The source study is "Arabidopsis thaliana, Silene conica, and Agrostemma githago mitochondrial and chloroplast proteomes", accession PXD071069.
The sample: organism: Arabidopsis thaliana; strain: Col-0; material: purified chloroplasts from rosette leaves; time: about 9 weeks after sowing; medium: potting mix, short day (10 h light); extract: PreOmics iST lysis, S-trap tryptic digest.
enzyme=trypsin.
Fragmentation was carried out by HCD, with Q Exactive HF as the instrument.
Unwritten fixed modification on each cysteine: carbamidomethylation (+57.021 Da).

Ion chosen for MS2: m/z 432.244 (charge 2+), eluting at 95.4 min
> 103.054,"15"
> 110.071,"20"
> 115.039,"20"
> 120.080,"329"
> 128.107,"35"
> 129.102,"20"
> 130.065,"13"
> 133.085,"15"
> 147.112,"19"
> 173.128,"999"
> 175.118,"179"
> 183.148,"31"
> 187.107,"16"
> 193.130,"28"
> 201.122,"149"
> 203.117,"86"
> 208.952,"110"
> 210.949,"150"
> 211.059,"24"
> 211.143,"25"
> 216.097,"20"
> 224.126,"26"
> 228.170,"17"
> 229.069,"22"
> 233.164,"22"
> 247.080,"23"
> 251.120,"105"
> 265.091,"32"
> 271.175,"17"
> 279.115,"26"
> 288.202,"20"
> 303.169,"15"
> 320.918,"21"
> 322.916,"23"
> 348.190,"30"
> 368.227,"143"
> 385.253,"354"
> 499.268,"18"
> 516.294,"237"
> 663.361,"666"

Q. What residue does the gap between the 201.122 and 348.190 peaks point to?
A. Observed difference: 147.068. Matching residue: phenylalanine (F). Residue mass: 147.068.

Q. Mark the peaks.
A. [(120.080, "Imm-F"), (173.128, "a2+"), (175.118, "y1+"), (183.148, "int. PL-CO"), (201.122, "b2+"), (211.143, "int. PL"), (251.120, "int. FM-CO"), (271.175, "y2-NH3+"), (279.115, "int. FM"), (288.202, "y2+"), (348.190, "b3+"), (368.227, "y3-NH3+"), (385.253, "y3+"), (499.268, "y4-NH3+"), (516.294, "y4+"), (663.361, "y5+")]

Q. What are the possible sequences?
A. SLFMPLR
Probability: 0.99
Lower-ranked matches: -

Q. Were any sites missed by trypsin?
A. No, none.

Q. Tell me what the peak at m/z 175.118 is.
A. You are looking at y1+ at m/z 175.118, which corresponds to the last residue (R), charge 1+.

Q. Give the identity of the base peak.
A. The m/z 173.128 peak is a2+, meaning the first 2 residues (SL), charge 1+, minus CO.

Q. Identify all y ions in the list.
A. y1, y2, y3, y4 and y5.